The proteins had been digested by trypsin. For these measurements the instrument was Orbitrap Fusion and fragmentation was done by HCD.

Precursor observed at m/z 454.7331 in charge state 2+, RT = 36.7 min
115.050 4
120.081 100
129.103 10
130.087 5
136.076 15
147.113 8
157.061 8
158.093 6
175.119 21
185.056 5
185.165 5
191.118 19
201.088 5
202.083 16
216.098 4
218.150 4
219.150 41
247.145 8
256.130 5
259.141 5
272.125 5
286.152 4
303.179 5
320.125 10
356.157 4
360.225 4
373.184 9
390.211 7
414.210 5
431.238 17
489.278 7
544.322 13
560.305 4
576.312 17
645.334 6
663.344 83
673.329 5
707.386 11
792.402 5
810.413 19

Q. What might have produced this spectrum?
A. SNYLQQR (confident, 99%)

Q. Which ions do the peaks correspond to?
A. 136.076 -> immonium Y, 158.093 -> y1-NH3, 175.119 -> y1, 185.056 -> b2-NH3, 202.083 -> b2, 286.152 -> y2-NH3, 303.179 -> y2, 414.210 -> y3-NH3, 431.238 -> y3, 544.322 -> y4, 707.386 -> y5
Probable co-eluting peptide: VFSSVNTR (2+, m/z 455.24): 247.145 -> b2, 390.211 -> y3, 489.278 -> y4, 576.312 -> y5, 663.344 -> y6, 810.413 -> y7